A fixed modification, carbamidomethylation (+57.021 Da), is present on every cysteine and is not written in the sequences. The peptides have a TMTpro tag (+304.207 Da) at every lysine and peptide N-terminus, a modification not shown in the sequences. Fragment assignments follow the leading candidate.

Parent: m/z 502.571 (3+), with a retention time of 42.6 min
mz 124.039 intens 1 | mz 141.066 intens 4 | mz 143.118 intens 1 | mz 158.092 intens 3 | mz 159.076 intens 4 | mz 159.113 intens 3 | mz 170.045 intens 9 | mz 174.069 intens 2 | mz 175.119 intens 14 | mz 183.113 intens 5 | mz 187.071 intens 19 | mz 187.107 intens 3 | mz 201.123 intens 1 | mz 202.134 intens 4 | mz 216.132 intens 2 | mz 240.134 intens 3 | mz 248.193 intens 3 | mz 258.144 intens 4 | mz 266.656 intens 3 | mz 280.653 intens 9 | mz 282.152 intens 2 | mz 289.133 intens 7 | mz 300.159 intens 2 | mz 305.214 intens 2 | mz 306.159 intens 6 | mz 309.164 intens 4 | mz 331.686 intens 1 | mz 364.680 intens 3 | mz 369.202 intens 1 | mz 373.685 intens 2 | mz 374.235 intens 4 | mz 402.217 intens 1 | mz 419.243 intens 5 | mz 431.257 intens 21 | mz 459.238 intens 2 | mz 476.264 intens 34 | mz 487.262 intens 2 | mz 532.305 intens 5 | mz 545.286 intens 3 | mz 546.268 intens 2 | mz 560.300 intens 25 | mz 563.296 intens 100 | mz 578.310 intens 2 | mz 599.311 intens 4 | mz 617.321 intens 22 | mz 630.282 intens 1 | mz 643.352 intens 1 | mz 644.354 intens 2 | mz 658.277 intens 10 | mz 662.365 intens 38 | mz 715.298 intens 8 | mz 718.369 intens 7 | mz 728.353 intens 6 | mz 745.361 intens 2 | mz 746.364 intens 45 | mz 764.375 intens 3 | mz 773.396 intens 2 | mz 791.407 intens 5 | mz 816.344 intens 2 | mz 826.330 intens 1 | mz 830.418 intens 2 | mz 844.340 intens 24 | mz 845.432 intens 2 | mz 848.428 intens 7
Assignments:
175.119  y1
306.159  y2
419.243  y3
476.264  y4
563.296  y5
282.152  y5^2
662.365  y6
331.686  y6^2
791.407  y7
848.428  y8
658.277  b3
715.298  b4
844.340  b5
158.092  y1-NH3
289.133  y2-NH3
402.217  y3-NH3
459.238  y4-NH3
545.286  y5-H2O
546.268  y5-NH3
644.354  y6-H2O
773.396  y7-H2O
830.418  y8-H2O
431.257  b2-H3PO4
560.300  b3-H3PO4
617.321  b4-H3PO4
746.364  b5-H3PO4
826.330  b5-H2O
845.432  b6-H3PO4
630.282  a3
816.344  a5
159.076  internal GE-CO
159.113  internal VS-CO
187.071  internal GE
187.107  internal VS
240.134  internal SGL-H2O
258.144  internal SGL
305.214  intact tag
Leading candidate: S[+79.9663]GEGEVSGLMR (0.99)
Modifications: phosphorylation on S1
Chemical formula: C52[13C]7H102N15[15N]2O24PS
Intensity explained: 83%
Backbone bonds with an ion: 8 of 10
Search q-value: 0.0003
Protein match: Transcription intermediary factor 1-beta (TRIM28, Q13263)
Protein positions: 473-483
Order not shown by the fragments: S1-E3

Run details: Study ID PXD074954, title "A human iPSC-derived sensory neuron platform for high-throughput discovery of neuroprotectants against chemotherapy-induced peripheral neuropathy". Sample: Homo sapiens. Conditions of this sample: run type: fraction series; extract: Fe-NTA phosphopeptide enrichment; fraction: 7. The proteins underwent trypsin digestion. For these measurements the instrument was Orbitrap Ascend and fragmentation was done by HCD.